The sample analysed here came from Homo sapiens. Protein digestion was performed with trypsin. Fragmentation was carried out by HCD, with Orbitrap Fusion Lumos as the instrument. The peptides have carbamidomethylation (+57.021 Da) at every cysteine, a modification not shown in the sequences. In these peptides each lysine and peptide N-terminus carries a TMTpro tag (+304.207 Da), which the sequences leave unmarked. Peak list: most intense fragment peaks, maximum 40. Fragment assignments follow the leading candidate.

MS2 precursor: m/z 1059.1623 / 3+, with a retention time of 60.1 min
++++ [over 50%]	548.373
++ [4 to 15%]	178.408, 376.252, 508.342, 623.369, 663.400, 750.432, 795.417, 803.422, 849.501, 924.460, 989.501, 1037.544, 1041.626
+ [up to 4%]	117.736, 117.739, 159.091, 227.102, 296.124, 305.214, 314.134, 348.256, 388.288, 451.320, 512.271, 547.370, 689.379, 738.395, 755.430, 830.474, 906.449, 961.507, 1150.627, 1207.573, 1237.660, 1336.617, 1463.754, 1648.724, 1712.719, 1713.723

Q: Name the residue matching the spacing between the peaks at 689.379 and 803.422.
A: The gap equals 114.043 and corresponds to asparagine (N), which has a residue mass of 114.043.

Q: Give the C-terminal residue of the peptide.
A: K, that is, lysine.

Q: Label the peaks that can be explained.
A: 159.091 is imm(W), 296.124 is int(PSE-H2O), 305.214 is intact tag, 314.134 is int(PSE), 348.256 is a1+, 376.252 is b1+, 451.320 is y1+, 508.342 is y2+, 623.369 is y3+, 689.379 is b4+, 738.395 is y4+, 795.417 is y5+, 803.422 is b5+, 906.449 is y6-H2O+, 924.460 is y6+, 961.507 is a6+, 989.501 is b6+, 1037.544 is y7+, 1150.627 is y8+, 1207.573 is b8+, 1237.660 is y9+, 1336.617 is b9+, 1463.754 is y11+, 1648.724 is b13-CH4SO+, 1712.719 is b13+, 1713.723 is b13+ 13C

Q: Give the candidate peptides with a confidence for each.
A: APSENWAM[Oxidation]EGGM[Oxidation]DPESLLEGDDGK
How sure: 99%
Competing matches: nothing close

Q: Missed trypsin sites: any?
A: Missed sites: 0.